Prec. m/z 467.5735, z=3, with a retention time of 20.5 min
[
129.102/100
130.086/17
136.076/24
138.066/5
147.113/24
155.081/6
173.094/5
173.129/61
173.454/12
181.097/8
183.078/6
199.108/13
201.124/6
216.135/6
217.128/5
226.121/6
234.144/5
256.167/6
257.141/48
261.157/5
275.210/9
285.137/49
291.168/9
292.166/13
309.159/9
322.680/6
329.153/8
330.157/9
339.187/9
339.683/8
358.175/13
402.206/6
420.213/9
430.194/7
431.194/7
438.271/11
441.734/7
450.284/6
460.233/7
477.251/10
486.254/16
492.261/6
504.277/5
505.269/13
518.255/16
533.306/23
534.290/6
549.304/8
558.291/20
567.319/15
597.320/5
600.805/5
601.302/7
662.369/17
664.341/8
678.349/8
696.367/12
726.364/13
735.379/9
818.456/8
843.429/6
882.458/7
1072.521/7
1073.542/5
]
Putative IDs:
  SIKNDFEEYKK [0.99]
Modifications: none
Elemental formula: C63H97N15O21
Calculated mass: 1399.6983 Da
Precursor error: +0.2 ppm
Share of listed intensity explained: 44%
Backbone bonds with an ion: 8 of 10
Organism: Fusobacterium nucleatum
Residues whose order the peaks leave open: S1-I2, N4-D5
Explained peaks:
129.102 y1-18
130.086 y1-17
136.076 immonium Y
147.113 y1
173.129 a2
201.124 b2
275.210 y2
339.683 y5-18(2+)
358.175 KND internal
438.271 y3
549.304 y4-18
558.291 b5
567.319 y4
600.805 y9(2+)
601.302 y9(2+) isotope
678.349 y5-18
696.367 y5
843.429 y6
1072.521 y8

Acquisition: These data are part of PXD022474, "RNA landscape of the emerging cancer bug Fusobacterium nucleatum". Sample organism: Fusobacterium nucleatum subsp. nucleatum ATCC 23726. Proteins alkylated, acetone precipitated and trypsin digested; peptides desalted and analysed by nano LC-MS/MS on an Orbitrap Fusion with PicoView ion source. Recorded for this sample: strain: ATCC 23726. The digesting enzyme was trypsin. Data were collected with HCD fragmentation on Orbitrap Fusion.